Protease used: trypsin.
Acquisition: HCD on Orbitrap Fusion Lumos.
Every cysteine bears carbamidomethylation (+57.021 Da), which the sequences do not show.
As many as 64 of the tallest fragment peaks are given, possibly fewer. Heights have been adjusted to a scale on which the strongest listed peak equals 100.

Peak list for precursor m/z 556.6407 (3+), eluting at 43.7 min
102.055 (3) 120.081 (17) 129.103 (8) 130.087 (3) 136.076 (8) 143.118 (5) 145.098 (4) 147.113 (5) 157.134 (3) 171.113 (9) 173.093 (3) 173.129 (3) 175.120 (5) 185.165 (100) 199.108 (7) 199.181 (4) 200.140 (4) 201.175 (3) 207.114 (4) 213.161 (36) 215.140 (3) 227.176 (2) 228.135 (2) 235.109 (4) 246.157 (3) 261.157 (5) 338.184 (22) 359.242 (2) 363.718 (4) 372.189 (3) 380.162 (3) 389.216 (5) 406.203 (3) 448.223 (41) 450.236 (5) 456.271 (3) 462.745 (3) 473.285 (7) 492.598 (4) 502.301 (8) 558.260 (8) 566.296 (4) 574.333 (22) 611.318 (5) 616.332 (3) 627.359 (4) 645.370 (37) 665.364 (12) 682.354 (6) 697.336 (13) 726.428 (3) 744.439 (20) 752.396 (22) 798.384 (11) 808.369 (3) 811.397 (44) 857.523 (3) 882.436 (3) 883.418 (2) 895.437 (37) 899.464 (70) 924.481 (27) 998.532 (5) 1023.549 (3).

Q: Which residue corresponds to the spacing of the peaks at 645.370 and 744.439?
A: Gap 99.069: valine (V), residue mass 99.068.

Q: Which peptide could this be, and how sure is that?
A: RPELDAEIVATNIAR
Probability: 99%
Close rivals: -

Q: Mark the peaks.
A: 811.397 = b7, 645.370 = y6, 924.481 = b8, 574.333 = y5, 744.439 = y7, 473.285 = y4, 682.354 = b6, 175.120 = y1, 611.318 = b5, 627.359 = y6-H2O, 363.718 = y7-H2O++, 406.203 = b7++, 726.428 = y7-H2O, 462.745 = b8++, 1023.549 = b9, 857.523 = y8, 102.055 = Imm-E, 246.157 = y2, 359.242 = y3
Another precursor seems to contribute: LVFSYLQNK, charge 2, m/z 556.31; its peaks: 147.113 = y1, 213.161 = b2, 261.157 = y2, 389.216 = y3, 502.301 = y4, 665.364 = y5, 752.396 = y6, 899.464 = y7, 998.532 = y8